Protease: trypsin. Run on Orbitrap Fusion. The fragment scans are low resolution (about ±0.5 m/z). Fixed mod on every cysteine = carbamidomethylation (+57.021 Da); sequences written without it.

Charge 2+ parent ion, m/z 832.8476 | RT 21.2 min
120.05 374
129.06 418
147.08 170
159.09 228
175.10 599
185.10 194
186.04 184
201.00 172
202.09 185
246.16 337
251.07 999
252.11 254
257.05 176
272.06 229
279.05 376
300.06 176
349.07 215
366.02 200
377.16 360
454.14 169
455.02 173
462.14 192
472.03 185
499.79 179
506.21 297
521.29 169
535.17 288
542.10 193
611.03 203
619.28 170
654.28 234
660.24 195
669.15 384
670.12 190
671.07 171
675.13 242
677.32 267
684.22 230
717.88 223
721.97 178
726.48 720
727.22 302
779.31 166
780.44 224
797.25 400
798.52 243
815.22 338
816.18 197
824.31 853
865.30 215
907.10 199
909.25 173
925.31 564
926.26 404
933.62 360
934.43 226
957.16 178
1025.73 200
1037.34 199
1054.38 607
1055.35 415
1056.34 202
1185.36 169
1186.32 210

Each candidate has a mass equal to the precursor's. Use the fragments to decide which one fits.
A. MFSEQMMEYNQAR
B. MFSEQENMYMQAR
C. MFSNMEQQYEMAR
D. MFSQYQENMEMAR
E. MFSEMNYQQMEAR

MFSNMEQQYEMAR, choice C.

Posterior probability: 0.99
Ion assignments: 120.05 = immonium F | 175.10 = y1 | 246.16 = y2 | 251.07 = a2 | 279.05 = b2 | 366.02 = b3 | 377.16 = y3 | 462.14 = b4-H2O | 506.21 = y4 | 611.03 = b5 | 669.15 = y5 | 670.12 = y5 isotope | 779.31 = y6-H2O | 797.25 = y6 | 925.31 = y7 | 926.26 = y7 isotope | 1037.34 = y8-NH3 | 1054.38 = y8 | 1055.35 = y8 isotope | 1185.36 = y9